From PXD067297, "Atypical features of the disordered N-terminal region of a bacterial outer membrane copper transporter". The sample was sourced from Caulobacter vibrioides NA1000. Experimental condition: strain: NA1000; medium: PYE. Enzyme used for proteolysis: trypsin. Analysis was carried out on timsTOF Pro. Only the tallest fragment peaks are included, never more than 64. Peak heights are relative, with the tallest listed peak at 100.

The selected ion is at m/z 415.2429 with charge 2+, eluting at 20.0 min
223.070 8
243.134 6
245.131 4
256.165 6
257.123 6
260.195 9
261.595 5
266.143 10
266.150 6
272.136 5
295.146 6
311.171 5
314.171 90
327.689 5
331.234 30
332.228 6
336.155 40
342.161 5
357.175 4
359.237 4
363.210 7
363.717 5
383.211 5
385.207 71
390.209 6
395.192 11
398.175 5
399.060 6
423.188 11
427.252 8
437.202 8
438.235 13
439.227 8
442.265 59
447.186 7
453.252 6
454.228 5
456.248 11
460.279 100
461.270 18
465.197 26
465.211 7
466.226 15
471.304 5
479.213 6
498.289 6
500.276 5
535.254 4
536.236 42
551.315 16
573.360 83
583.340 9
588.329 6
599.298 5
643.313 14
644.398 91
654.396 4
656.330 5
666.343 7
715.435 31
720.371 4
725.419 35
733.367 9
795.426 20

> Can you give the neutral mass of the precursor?
Evaluating 2 × (m/z − 1.00728) gives 828.471 Da.

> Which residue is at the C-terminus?
K, lysine.

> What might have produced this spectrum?
NAAIEAIK
Estimated confidence: 0.99
Other possibilities: -

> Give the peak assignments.
- 256.165: internal AAI
- 257.123: b3
- 260.195: y2
- 314.171: internal AIE
- 331.234: y3
- 385.207: internal AAIE
- 427.252: internal IEAI
- 442.265: y4-18
- 460.279: y4
- 573.360: y5
- 644.398: y6
- 666.343: b7-17
- 715.435: y7

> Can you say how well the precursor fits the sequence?
Since the calculated m/z is 415.2425, the error works out to +0.9 ppm.